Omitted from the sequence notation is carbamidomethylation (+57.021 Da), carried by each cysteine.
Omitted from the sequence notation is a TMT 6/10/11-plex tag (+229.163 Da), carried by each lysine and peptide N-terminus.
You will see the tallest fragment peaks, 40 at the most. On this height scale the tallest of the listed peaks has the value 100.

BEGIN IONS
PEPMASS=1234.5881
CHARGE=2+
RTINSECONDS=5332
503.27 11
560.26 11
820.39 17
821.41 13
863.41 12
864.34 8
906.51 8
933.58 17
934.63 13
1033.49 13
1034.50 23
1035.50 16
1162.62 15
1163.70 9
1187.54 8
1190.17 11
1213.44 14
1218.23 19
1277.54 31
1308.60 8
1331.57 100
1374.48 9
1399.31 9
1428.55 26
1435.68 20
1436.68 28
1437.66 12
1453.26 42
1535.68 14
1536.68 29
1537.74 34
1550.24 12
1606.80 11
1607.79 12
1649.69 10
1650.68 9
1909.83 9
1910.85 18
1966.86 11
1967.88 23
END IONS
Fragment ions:
863.41	y7
1033.49	y9
1535.68	y13
906.51	y15++
503.27	b2
560.26	b3
820.39	b5
933.58	b6
1034.50	b7
1435.68	b10
864.34	y7 13C
1035.50	b7 13C
Sequence: SWGPYITCIQGLCANNNDR [90%]
PTMs: only the fixed ones | Chemical formula: C102[13C]4H163N30[15N]O33S2 | Precursor mass error: +1.7 ppm | Share of listed intensity explained: 24% | Backbone bonds with an ion: 8 of 18 | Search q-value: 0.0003 | Source protein: Transcobalamin-1 (TCN1, P20061) | Protein positions: 381-399 | Observed mass: 2467.162 Da | Order taken from the database: S1-W2, C8-Q10, G11-L12, C13-R19

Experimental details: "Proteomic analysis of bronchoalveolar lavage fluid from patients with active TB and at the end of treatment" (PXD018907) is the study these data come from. Material from Homo sapiens was analysed. BALF supernatant filtered, concentrated, albumin/IgG depleted, acetone precipitated, FASP trypsin digestion, TMT 10-plex labelling, pooled, C18 StageTip high-pH fractionation (10 fractions); nanoLC C18, Orbitrap Fusion Lumos, positive DDA SPS-MS3. Sample conditions: material: bronchoalveolar lavage fluid supernatant; mixed groups: active TB pretreatment and end of treatment in one TMT set; extract: albumin and IgG depleted, C18 StageTip fractionated peptides; fraction: fraction 7. Digestion: trypsin. Tandem mass spectra were obtained on Orbitrap Fusion Lumos by means of CID fragmentation. Fragment tolerance: 0.5 m/z.